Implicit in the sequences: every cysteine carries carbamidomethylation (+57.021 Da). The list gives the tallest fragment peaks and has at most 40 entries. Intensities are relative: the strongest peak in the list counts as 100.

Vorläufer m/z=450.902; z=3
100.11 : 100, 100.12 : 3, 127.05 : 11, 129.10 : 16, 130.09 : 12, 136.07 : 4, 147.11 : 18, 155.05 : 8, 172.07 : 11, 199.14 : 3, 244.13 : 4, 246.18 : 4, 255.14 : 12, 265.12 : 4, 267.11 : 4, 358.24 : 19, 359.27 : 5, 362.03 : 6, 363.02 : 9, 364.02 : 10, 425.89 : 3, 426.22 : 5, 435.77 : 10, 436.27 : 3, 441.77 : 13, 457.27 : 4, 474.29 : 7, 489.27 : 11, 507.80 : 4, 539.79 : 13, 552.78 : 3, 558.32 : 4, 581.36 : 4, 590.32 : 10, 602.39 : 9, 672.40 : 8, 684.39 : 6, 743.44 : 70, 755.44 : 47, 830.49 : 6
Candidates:
1. GNTTM[Oxidation]DIKDLVK - firm, 99%
Elemental formula: C56H99N15O21S
Theoretical neutral mass: 1349.6861 Da
Cleavages seen: 10 of 11
Taxon: Homo sapiens
Measured neutral mass: 1349.684 Da
Order not shown by the fragments: G1-N2
Annotation:
129.10 y1-H2O
130.09 y1-NH3
147.11 y1
155.05 b2-NH3
172.07 b2
246.18 y2
358.24 y6 2+
359.27 y3
457.27 y8-CH4SO 2+
474.29 y4
489.27 y8 2+
539.79 y9 2+
558.32 y10-CH4SO 2+
590.32 y10 2+
602.39 y5
830.49 y7

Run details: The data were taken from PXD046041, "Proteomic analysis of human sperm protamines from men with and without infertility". Species: Homo sapiens. Experimental condition: material: sperm; extract: acid-extracted protamines, gel bands of protamine 1 and 2. Proteins were cut into peptides with trypsin. Mass spectrometer: Orbitrap Fusion Lumos.